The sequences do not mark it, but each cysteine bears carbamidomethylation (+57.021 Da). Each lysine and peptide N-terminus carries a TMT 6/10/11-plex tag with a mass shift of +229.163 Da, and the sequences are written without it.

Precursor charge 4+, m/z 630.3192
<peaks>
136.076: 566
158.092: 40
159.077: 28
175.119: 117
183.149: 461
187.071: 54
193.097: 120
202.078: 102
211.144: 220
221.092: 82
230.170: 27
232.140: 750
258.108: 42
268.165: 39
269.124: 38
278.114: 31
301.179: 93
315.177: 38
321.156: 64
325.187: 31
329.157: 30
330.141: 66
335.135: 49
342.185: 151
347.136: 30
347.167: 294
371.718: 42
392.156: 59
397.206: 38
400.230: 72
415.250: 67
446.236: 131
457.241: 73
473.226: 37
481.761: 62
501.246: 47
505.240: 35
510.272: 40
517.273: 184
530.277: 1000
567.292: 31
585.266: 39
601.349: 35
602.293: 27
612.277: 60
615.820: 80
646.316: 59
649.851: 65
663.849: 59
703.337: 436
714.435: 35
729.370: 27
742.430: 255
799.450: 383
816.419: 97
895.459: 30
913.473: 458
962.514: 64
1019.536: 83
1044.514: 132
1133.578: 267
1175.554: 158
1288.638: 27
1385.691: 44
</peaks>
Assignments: 136.076 -> Y immonium | 158.092 -> y1-NH3 | 159.077 -> int. GE-CO | 175.119 -> y1 | 183.149 -> int. PI-CO | 187.071 -> int. GE | 193.097 -> int. GY-CO | 211.144 -> int. PI | 221.092 -> int. GY | 230.170 -> tag ion | 232.140 -> y2 | 258.108 -> int. GEA | 268.165 -> int. PIG | 269.124 -> int. GNP | 278.114 -> int. GYG | 325.187 -> int. NPI | 329.157 -> y3-H2O | 330.141 -> y3-NH3 | 335.135 -> int. YGN | 342.185 -> int. PIM | 347.167 -> y3 | 392.156 -> int. GYGN | 397.206 -> int. PIGE | 415.250 -> b2 | 446.236 -> y4 | 457.241 -> y9++ | 473.226 -> int. PIMM | 517.273 -> y5 | 530.277 -> b3 | 646.316 -> y6 | 703.337 -> y7 | 714.435 -> a5 | 742.430 -> b5 | 799.450 -> b6 | 816.419 -> y8 | 895.459 -> y9-H2O | 913.473 -> y9 | 962.514 -> b7 | 1019.536 -> b8 | 1044.514 -> y10 | 1133.578 -> b9 | 1175.554 -> y11 | 1288.638 -> y12 | 1385.691 -> y13
Candidates, best first:
  GQDVIGYGNPIMMPIGEAVN[+0.9840]GR | very high, 99%
PTMs: deamidation on N20; Precursor mass error: -3.2 ppm; Matched intensity: 88%; Bonds covered: 19 of 21; Neutral mass: 2517.248 Da; Order taken from the database: G1-Q2, V4-I5

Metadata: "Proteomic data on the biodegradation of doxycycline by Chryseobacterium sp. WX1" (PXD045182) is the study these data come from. Species: Chryseobacterium sp. P567. Conditions of this sample: strain: WX1; material: cells; time: 24 h; medium: doxycycline degradation medium. For digestion, trypsin was used. Acquired on Orbitrap Exploris 480 with HCD.